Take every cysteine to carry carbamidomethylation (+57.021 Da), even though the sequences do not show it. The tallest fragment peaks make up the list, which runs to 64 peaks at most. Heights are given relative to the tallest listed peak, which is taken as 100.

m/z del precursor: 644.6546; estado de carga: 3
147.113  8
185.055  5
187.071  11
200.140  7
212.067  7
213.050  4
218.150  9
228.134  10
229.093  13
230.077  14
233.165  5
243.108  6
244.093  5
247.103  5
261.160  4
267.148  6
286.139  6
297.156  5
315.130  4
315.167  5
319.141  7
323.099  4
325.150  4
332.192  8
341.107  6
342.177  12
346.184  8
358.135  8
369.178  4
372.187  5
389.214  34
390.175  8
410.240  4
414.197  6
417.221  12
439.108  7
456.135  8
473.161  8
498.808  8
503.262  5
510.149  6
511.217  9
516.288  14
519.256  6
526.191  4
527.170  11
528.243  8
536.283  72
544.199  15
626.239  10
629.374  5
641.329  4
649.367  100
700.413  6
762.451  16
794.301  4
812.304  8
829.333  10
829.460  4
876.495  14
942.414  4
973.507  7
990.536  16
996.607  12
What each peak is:
mz,ion
147.11,y1
187.07,int. DA
200.14,y2-H2O
212.07,b2-H2O
213.05,b2-NH3
218.15,y2
228.13,int. IN
229.09,int. NN
230.08,b2
233.17,int. IF-CO
243.11,int. NQ
244.09,int. QD
261.16,int. IF
286.14,int. DAV
315.13,int. QDA
315.17,y3-NH3
319.14,int. FGN
332.19,y3
341.11,b3-NH3
342.18,int. INN
358.14,b3
372.19,y4-NH3
389.21,y4
390.18,int. FGNA
414.20,int. QDAV
456.14,b4-NH3
473.16,b4
519.26,y5-NH3
526.19,b5-H2O
527.17,b5-NH3
536.28,y5
544.20,b5
626.24,b6-NH3
649.37,y6
762.45,y7
812.30,b8-NH3
829.33,b8
876.50,y8
942.41,b9
973.51,y9-NH3
990.54,y9
Best candidate: DNQDAVGEINNIIFGNAK
Posterior probability: 0.99
Other possibilities: n/a
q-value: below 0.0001; Neutral mass: 1930.942 Da; Order not shown by the fragments: D1-N2, V6-E8

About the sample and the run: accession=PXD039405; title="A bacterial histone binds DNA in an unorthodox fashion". Sample conditions: organism: Bdellovibrio bacteriovorus; material: cells; extract: whole cell extract; method: Q Exactive, HCD, 120 min gradient. The digest was prepared with trypsin. Dissociation method: HCD.